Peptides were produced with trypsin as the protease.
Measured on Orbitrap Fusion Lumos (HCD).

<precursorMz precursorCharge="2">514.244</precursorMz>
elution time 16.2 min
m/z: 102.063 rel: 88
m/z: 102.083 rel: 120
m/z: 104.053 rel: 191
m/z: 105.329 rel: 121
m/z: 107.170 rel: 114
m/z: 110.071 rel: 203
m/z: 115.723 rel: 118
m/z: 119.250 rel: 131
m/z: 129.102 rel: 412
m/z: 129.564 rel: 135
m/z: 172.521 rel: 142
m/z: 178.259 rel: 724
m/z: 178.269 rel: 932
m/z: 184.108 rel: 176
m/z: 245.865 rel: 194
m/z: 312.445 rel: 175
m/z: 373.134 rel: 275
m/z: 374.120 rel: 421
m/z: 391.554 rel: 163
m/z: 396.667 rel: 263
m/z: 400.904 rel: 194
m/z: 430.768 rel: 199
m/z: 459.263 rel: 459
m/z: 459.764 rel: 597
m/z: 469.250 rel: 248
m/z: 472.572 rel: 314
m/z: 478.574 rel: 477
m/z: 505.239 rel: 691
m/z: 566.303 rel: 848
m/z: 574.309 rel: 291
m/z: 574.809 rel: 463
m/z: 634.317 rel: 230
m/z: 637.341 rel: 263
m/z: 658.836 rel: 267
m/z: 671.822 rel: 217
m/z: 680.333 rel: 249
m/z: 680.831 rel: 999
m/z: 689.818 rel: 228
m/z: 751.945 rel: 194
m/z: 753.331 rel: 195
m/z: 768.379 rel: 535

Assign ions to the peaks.
104.053  immonium M
110.071  immonium H
129.102  y1-H2O
373.134  b3-H2O
374.120  b3-NH3
396.667  b7-H2O++
469.250  y4
505.239  p-H2O++
566.303  y5
637.341  y6
768.379  y7

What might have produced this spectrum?
  QMMAPHNAK (very high)

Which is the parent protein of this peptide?
ATP synthase subunit a (ATP6, K9MVJ5, Papio anubis), residues 56 to 64.

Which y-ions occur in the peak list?
y4, y5, y6 and y7.

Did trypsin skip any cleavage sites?
It has none.